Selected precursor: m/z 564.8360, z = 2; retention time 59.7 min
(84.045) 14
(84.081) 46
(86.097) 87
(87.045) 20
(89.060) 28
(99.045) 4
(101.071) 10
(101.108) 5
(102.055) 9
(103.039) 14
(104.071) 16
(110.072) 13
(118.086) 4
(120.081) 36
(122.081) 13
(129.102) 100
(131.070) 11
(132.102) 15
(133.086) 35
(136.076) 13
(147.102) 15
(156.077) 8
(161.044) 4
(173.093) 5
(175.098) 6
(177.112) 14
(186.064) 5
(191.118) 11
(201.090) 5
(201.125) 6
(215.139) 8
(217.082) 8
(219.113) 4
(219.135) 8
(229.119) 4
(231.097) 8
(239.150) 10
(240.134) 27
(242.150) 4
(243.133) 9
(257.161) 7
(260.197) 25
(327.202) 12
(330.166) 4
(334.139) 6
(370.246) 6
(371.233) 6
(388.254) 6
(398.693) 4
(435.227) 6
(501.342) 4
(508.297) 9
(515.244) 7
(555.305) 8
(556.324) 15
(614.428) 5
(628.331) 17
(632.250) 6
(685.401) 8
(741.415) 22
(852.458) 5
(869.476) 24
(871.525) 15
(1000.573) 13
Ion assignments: 132.102 (y1 +L); 260.197 (y2 +K); 388.254 (y3 +Q); 501.342 (y4 +I); 614.428 (y5 +I); 871.525 (y8 +AAD); 1000.573 (y9 +E); 515.244 (b5); 628.331 (b6 +I); 741.415 (b7 +I); 869.476 (b8 +Q); 370.246 (y3-H2O); 371.233 (y3-NH3); 240.134 (b2-H2O); 852.458 (b8-NH3); 101.108 (a1); 556.324 (precursor-NH3(2+)); 84.045 (immonium E-H2O); 84.081 (immonium K-NH3); 86.097 (immonium L/I); 101.071 (immonium Q); 102.055 (immonium E)
Possible peptides:
#1 KEAADIIQKL - very high, 99%
Modified residues: none
Formula: C50H89N13O16
Error: +2.1 ppm
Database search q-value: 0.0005
From protein: Exocyst complex component 5 (EXOC5, O00471)
Residues: 157-166

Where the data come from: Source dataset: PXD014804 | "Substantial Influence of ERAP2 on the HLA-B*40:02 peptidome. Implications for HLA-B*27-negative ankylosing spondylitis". The biological material was derived from Homo sapiens. Measurement was carried out with no protease digestion. Instrument: Q Exactive, HCD.